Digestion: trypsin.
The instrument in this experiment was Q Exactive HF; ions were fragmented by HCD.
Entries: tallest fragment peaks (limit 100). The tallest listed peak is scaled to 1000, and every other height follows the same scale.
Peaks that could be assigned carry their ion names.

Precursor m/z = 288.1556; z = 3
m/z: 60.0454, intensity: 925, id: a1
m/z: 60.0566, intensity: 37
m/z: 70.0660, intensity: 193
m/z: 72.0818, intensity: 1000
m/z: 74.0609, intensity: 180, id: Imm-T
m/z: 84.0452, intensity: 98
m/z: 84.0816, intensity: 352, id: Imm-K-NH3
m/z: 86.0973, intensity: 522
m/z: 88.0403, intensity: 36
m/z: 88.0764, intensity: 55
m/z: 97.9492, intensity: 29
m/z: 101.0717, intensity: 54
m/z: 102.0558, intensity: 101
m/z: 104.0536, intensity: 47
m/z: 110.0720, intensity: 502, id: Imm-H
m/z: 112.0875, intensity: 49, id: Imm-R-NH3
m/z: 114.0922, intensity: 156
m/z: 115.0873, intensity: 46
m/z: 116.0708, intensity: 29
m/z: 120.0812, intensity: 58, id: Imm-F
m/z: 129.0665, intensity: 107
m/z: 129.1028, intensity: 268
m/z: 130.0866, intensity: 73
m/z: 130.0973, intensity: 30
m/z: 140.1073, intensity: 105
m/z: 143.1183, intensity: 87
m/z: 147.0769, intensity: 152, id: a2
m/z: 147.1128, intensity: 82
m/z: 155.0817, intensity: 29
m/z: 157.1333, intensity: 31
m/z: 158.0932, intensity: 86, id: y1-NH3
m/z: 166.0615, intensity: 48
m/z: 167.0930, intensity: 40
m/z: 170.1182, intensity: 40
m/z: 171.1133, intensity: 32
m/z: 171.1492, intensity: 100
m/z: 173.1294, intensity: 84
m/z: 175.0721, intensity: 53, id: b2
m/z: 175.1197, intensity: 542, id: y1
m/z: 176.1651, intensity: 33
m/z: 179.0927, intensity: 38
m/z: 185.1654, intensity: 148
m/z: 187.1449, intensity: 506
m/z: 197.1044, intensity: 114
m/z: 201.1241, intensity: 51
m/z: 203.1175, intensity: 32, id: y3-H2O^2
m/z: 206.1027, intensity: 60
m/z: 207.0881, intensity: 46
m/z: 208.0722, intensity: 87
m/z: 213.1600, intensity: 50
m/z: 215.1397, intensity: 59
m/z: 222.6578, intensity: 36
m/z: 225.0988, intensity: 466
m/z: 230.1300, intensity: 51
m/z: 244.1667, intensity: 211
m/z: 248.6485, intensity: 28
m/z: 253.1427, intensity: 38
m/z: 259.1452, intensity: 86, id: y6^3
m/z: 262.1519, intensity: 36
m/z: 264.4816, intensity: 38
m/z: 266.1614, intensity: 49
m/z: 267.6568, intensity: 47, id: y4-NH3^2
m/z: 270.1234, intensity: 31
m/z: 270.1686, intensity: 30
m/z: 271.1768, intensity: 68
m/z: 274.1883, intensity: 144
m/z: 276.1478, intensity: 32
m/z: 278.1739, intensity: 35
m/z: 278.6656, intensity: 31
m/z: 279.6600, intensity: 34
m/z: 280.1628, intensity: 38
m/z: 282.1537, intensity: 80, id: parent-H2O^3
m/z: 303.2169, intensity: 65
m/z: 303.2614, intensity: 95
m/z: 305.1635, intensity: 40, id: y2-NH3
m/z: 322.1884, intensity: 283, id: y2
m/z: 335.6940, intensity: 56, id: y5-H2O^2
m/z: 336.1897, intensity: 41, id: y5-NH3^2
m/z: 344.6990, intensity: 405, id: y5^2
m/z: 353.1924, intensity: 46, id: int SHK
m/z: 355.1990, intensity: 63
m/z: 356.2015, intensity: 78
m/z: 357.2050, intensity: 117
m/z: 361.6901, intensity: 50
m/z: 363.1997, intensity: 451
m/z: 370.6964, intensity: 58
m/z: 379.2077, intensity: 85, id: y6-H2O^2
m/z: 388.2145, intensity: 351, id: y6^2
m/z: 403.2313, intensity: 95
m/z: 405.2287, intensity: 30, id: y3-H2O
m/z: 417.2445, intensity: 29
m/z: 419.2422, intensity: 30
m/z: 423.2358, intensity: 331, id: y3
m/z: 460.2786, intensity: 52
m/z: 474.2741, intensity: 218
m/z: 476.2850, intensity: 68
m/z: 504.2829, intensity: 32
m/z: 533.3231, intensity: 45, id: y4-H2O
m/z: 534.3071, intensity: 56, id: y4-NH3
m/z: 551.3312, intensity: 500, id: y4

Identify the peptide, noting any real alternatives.
SSHKTFR, probability 99%